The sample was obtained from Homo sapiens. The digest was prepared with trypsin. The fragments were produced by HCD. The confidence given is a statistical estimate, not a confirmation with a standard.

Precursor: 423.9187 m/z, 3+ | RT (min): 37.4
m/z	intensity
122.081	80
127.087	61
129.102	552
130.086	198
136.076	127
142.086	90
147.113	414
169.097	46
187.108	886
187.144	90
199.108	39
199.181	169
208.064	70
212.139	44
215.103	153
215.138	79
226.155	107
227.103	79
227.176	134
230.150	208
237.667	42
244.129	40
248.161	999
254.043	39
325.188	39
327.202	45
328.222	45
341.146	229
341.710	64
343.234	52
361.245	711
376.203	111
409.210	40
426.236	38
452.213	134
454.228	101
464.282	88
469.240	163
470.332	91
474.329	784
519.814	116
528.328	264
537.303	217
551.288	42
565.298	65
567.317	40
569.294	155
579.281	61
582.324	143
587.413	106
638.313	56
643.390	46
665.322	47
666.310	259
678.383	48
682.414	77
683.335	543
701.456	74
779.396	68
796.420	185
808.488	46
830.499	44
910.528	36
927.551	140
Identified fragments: {"147.113": "y1 +K", "248.161": "y2 +T", "361.245": "y3 +I", "474.329": "y4 +L", "237.667": "y4++", "587.413": "y5 +I", "701.456": "y6 +N", "830.499": "y7 +E", "927.551": "y8 +P", "464.282": "y8++", "528.328": "y9++ +K", "215.103": "b2 +DV", "569.294": "b5 +KPE", "683.335": "b6 +N", "796.420": "b7 +I", "129.102": "y1-H2O", "130.086": "y1-NH3", "230.150": "y2-H2O", "343.234": "y3-H2O", "910.528": "y8-NH3", "519.814": "y9-NH3++", "325.188": "b3-H2O", "551.288": "b5-H2O", "665.322": "b6-H2O", "666.310": "b6-NH3", "779.396": "b7-NH3", "187.108": "a2", "187.144": "int(IT-CO)", "199.108": "int(PE-CO)", "199.181": "int(IL-CO)", "215.138": "int(IT)", "226.155": "int(KP)", "227.103": "int(PE)", "227.176": "int(IL)", "328.222": "int(LIT)", "341.146": "int(PEN)", "454.228": "int(PENI)", "469.240": "int(KPEN)", "567.317": "int(PENIL)"}
Match: DVKPENILITK - very strong
Calculated monoisotopic mass: 1268.7340 Da
Share of listed intensity explained: 82%
Bond coverage: 9 of 10
Protein match: Cyclin-dependent kinase-like 1 (CDKL1, Q00532)
Location: 126-136
Stretches of unproven order: D1-V2